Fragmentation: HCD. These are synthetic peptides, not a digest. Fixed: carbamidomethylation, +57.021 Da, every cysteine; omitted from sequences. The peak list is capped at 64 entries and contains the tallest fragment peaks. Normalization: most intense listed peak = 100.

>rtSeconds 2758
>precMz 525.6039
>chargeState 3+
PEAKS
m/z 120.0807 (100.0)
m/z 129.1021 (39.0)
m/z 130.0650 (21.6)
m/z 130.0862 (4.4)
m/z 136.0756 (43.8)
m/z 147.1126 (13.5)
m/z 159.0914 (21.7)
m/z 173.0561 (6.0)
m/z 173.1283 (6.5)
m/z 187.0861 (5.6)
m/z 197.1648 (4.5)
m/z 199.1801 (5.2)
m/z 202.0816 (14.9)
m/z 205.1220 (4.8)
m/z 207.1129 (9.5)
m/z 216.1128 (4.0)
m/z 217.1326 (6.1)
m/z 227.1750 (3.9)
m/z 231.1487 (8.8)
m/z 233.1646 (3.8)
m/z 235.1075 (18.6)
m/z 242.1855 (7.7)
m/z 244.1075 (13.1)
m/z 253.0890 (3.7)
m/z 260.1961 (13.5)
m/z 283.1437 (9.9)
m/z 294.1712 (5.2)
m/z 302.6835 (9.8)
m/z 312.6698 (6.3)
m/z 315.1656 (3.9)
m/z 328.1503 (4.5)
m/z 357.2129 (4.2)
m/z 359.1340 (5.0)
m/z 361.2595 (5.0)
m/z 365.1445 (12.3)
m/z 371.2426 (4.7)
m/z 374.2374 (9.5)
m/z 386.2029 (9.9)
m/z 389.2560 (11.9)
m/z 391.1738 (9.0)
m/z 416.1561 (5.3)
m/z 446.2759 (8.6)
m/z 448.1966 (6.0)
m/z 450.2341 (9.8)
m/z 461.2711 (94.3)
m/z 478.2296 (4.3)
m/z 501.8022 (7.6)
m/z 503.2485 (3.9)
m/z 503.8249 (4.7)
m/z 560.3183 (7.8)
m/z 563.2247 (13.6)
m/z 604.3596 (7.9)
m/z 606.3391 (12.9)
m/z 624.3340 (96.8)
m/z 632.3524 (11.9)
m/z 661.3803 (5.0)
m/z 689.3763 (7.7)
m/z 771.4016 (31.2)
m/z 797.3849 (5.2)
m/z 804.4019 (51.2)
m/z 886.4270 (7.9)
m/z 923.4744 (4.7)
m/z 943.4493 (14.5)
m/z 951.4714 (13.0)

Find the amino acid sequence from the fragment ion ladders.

The 3+ precursor ion, m/z 525.6039, has neutral mass 1573.790 Da.

For the y series, read from the C-terminus and start from water plus a proton (19.018):
y1 147.1126: +128.0948 = K
y2 260.1961: +113.0835 = L/I
y3 374.2374: +114.0413 = N
y4 461.2711: +87.0337 = S
y5 624.3340: +163.0629 = Y
y6 771.4016: +147.0676 = F
y7 886.4270: +115.0254 = D
y8 943.4493: +57.0223 = G
Delta mass, final y ion to intact peptide (MH+): 631.35 = a gap, not read here

Starting from a proton (1.007), the b series reads from the N-terminus:
b2 242.1855: +241.1782 = a gap that could be K + L/I
b3 389.2560: +147.0705 = F
b4 446.2759: +57.0199 = G
b5 632.3524: +186.0765 = W
b6 689.3763: +57.0239 = G
b7 804.4019: +115.0256 = D
b8 951.4714: +147.0695 = F

The steps fix [241.1782 Da]FGWGDFYSNLK, where a mass stands for residues that they leave open. Mass does not tell L from I, so L stands for either.

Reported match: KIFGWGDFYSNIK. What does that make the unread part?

Gap 241.1782 -> KI (241.179)
Whole peptide: calculated 1573.793 Da, measured 1573.790.

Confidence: almost certain
Ion assignments:
y1: 147.1126
y2: 260.1961
y3: 374.2374
y4: 461.2711
y5: 624.3340
y5++: 312.6698
y6: 771.4016
y6++: 386.2029
y7: 886.4270
y8: 943.4493
b2: 242.1855
b3: 389.2560
b4: 446.2759
b5: 632.3524
b6: 689.3763
b7: 804.4019
b8: 951.4714
y1-H2O: 129.1021
y1-NH3: 130.0862
y3-NH3: 357.2129
b3-H2O: 371.2426
a3: 361.2595
a5: 604.3596
a6: 661.3803
a8: 923.4744
internal GD: 173.0561
internal SN: 202.0816
internal GW-CO: 216.1128
internal GW: 244.1075
internal SNI: 315.1656
internal WGD: 359.1340
internal YSN: 365.1445
internal FGW: 391.1738
internal GWGD: 416.1561
internal FGWG: 448.1966
internal YSNI: 478.2296
imm. F: 120.0807
imm. Y: 136.0756
imm. W: 159.0914